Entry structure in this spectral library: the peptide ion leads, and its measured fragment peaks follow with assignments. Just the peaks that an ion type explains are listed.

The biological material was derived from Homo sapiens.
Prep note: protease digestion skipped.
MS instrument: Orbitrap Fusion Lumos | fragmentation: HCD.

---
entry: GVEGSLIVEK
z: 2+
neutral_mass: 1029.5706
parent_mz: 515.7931
mz: [129.102, 147.113, 157.097, 173.129, 185.165, 199.181, 201.124, 213.160, 227.176, 229.118, 258.145, 276.155, 286.139, 371.229, 375.224, 387.187, 470.299, 488.308, 506.791, 601.393, 688.424, 745.446, 856.478, 874.489]
intensity: [100, 7, 30, 4, 5, 12, 4, 3, 5, 3, 9, 11, 4, 5, 30, 4, 3, 16, 3, 6, 10, 51, 17, 80]
label: ["a2", "y1", "b2", "int(SL-CO)", "int(IV-CO)", "int(LI-CO)", "int(SL)", "int(IV)", "int(LI)", "int(VE)", "a3", "y2", "b3", "int(GSLI)", "y3", "int(EGSL)", "y4-H2O", "y4", "parent-H2O++", "y5", "y6", "y7", "y8-H2O", "y8"]
Match confidence: 99%

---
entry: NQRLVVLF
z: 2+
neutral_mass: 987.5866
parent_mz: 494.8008
mz: [120.081, 166.086, 185.165, 213.160, 256.650, 279.170, 306.185, 355.719, 382.184, 399.210, 512.294, 583.367, 594.335, 611.362, 682.436, 693.404, 710.431, 746.495, 795.520, 806.491, 823.515]
intensity: [22, 34, 14, 9, 3, 19, 8, 4, 1, 4, 9, 8, 4, 46, 28, 5, 100, 4, 16, 2, 37]
label: ["imm F", "y1", "int(LV-CO)", "int(LV)", "b4++", "y2", "b5++", "b6++", "b3-NH3", "b3", "b4", "a5", "b5-NH3", "b5", "a6", "b6-NH3", "b6", "y6", "a7", "b7-NH3", "b7"]
Match confidence: 99%

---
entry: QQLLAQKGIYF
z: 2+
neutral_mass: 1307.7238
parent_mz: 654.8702
mz: [120.081, 136.076, 166.086, 239.114, 240.098, 242.150, 257.124, 329.149, 352.198, 353.182, 370.209, 462.272, 465.283, 466.267, 627.352, 645.864, 664.377, 755.412, 792.481, 826.448, 850.477, 939.531, 963.566, 1052.617]
intensity: [100, 54, 25, 13, 25, 12, 19, 31, 9, 36, 9, 8, 9, 9, 16, 34, 12, 9, 16, 24, 17, 18, 22, 15]
label: ["imm F", "imm Y", "y1", "b2-H2O", "b2-NH3", "int(QL)", "b2", "y2", "b3-H2O", "b3-NH3", "b3", "int(KGIY)", "b4-H2O", "b4-NH3", "y5", "parent-H2O++", "b6-H2O", "y6", "b7-H2O", "y7", "b8-NH3", "y8", "b9-NH3", "y9"]
Match confidence: 99%

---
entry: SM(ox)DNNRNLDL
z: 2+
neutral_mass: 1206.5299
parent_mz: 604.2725
mz: [132.102, 171.076, 229.118, 235.075, 247.129, 424.670, 538.726, 572.272, 744.402, 784.335, 831.304, 848.330, 858.445, 933.423, 956.443, 961.416, 973.469, 1076.443]
intensity: [15, 29, 15, 41, 37, 23, 24, 37, 24, 13, 12, 45, 21, 20, 14, 24, 100, 23]
label: ["y1", "b2-CH4SO", "y2-H2O", "b2", "y2", "b7++", "b9++", "parent-CH4SO++", "y6", "b7-CH4SO", "b7-NH3", "b7", "y7", "a8", "y8-NH3", "b8", "y8", "b9"]
Match confidence: 99%

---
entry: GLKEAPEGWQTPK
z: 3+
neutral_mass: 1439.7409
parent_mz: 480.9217
mz: [129.102, 143.118, 147.113, 159.092, 171.113, 226.155, 244.166, 282.180, 298.673, 311.171, 321.666, 329.182, 345.213, 410.241, 428.250, 455.262, 456.244, 462.732, 471.738, 472.237, 473.213, 473.272, 499.287, 659.350, 716.373, 725.382, 782.401, 827.405, 845.414, 942.466]
intensity: [87, 35, 19, 32, 12, 11, 48, 7, 31, 9, 9, 13, 21, 13, 10, 11, 15, 10, 8, 10, 9, 35, 100, 20, 89, 7, 10, 36, 22, 8]
label: ["y1-H2O", "a2", "y1", "imm W", "b2", "y2-H2O", "y2", "b3-NH3", "b6++", "int(KEA-H2O)", "y5-NH3++", "int(KEA)", "y3", "b4-H2O", "b4", "y4-H2O", "y4-NH3", "y8-H2O++", "y8++", "y8++ 13C", "int(GWQT)", "y4", "b5", "y5", "y6", "b7", "b8", "y7-H2O", "y7", "y8"]
Match confidence: 99%